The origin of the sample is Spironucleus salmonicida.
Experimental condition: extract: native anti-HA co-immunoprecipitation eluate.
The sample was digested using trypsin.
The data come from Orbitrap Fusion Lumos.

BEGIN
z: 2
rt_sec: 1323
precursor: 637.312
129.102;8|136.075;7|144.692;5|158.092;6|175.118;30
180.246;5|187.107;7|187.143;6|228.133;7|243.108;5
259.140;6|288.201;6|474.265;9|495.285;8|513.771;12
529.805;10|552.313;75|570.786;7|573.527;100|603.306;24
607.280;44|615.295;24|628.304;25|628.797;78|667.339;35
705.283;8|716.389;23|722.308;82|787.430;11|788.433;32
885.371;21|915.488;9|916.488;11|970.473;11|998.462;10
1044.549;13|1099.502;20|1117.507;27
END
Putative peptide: RTSFDDYITR, probability 0.99
Mods: none
Molecular formula: C55H84N16O19
Monoisotopic mass: 1272.6099 Da
Explained intensity: 57%
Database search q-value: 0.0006
Protein's organism: Spironucleus salmonicida
Residues whose order the peaks leave open: T2-D5
Interpreted peaks: y1 +R = 175.118 | y4 +YIT = 552.313 | y5 +D = 667.339 | y9 = 1117.507 | b5 = 607.280 | b6 +D = 722.308 | b7 +Y = 885.371 | b8 +I = 998.462 | b9 +T = 1099.502 | y1-NH3 = 158.092 | y2-NH3 = 259.140 | b6-NH3 = 705.283 | parent-H2O 2+ = 628.304 | parent-NH3 2+ = 628.797 | Imm-Y = 136.075
Likely interfering peptide: INQQALEGEIR, 2+, precursor 635.84. Ions: b2 = 228.133 | y2 = 288.201 | y4 = 474.265 | y5 = 603.306 | y6 = 716.389 | y7 = 787.430 | y8 = 915.488